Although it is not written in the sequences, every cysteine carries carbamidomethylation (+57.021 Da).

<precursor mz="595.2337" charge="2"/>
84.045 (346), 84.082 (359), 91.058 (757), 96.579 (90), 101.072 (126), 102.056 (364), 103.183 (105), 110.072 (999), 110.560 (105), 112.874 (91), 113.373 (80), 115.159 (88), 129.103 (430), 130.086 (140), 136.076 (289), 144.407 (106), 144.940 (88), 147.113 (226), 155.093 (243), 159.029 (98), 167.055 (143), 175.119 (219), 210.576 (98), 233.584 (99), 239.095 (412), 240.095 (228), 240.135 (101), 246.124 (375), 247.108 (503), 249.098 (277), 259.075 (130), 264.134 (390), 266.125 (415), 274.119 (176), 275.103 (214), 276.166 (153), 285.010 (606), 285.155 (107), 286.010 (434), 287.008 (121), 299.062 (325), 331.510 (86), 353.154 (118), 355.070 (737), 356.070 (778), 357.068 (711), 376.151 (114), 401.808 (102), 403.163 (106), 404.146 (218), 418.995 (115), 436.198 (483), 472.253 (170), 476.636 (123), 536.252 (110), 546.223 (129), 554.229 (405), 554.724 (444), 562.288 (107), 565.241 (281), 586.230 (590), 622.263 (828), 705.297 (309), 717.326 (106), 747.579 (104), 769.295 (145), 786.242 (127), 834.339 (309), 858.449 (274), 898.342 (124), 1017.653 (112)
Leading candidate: QYEM(+15.99)GECTR
Chance of being right: 99%
Close rivals: n/a
Modified residues: oxidation on M4
Chemical formula: C46H72N14O19S2
Calculated monoisotopic mass: 1188.4540 Da
Precursor mass error: -0.9 ppm
Explained intensity: 30%
Backbone bonds with an ion: 7 of 8
Protein match: U2 small nuclear RNA auxiliary factor 1 (U2AF1, A0A671W024)
Residues: 157-165
Species: Sparus aurata
Measured neutral mass: 1188.453 Da
Peak annotations: 84.045 is E-H2O immonium; 101.072 is a1; 102.056 is E immonium; 136.076 is Y immonium; 175.119 is y1; 264.134 is a2; 274.119 is b2-H2O; 275.103 is b2-NH3; 276.166 is y2; 376.151 is y6-H2O^2; 403.163 is b3-H2O; 404.146 is b3-NH3; 436.198 is y3; 565.241 is y4; 586.230 is precursor-H2O^2; 622.263 is y5; 705.297 is y6-CH4SO; 769.295 is y6; 834.339 is y7-CH4SO; 898.342 is y7

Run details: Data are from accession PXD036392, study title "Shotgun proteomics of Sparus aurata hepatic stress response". The sample comes from Sparus aurata. Experimental condition: material: liver; trial: net handling; time: 45 days. Enzyme: trypsin. Instrument: Q Exactive.